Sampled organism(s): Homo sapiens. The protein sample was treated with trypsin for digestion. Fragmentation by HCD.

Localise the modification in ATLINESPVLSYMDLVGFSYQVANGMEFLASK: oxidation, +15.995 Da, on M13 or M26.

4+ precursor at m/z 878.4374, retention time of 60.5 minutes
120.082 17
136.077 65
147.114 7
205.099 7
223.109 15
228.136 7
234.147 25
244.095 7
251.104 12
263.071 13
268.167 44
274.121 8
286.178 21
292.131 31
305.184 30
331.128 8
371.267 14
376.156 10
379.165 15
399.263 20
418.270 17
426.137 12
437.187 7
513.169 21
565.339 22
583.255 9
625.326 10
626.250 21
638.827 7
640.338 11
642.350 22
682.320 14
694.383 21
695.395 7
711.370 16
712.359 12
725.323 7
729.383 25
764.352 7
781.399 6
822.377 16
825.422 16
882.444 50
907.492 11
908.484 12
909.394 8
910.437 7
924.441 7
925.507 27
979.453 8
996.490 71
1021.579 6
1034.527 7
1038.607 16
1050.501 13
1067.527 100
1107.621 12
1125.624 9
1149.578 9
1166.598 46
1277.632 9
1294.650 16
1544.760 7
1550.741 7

The site of modification is M13; the peptide is ATLINESPVLSYM(+15.99)DLVGFSYQVANGMEFLASK. M13 fits y8 at 882.444, y9 at 996.490 and y10 at 1067.527; the alternative, M26, fails to.

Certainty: firm, 99%
Fragment annotation: imm(F) = 120.082; imm(Y) = 136.077; y1 = 147.114; GF internal = 205.099; SY-CO internal = 223.109; IN internal = 228.136; y2 = 234.147; NE internal = 244.095; SY internal = 251.104; M(+15.99)D internal = 263.071; b3-H2O = 268.167; b3 = 286.178; YQ internal = 292.131; y3 = 305.184; NES internal = 331.128; a4 = 371.267; M(+15.99)DL internal = 376.156; SYQ internal = 379.165; b4 = 399.263; y4 = 418.270; YM(+15.99)D internal = 426.137; SYM(+15.99)D internal = 513.169; y5 = 565.339; b6-NH3 = 625.326; y12-H2O++ = 638.827; b6 = 642.350; y6 = 694.383; b7-H2O = 711.370; b7-NH3 = 712.359; b7 = 729.383; y7 = 825.422; y8 = 882.444; b9-H2O = 907.492; b9-NH3 = 908.484; b9 = 925.507; y9 = 996.490; y10-NH3 = 1050.501; y10 = 1067.527; b11-H2O = 1107.621; b11 = 1125.624; y11-NH3 = 1149.578; y11 = 1166.598; y12-NH3 = 1277.632; y12 = 1294.650; y14 = 1544.760; b14 = 1550.741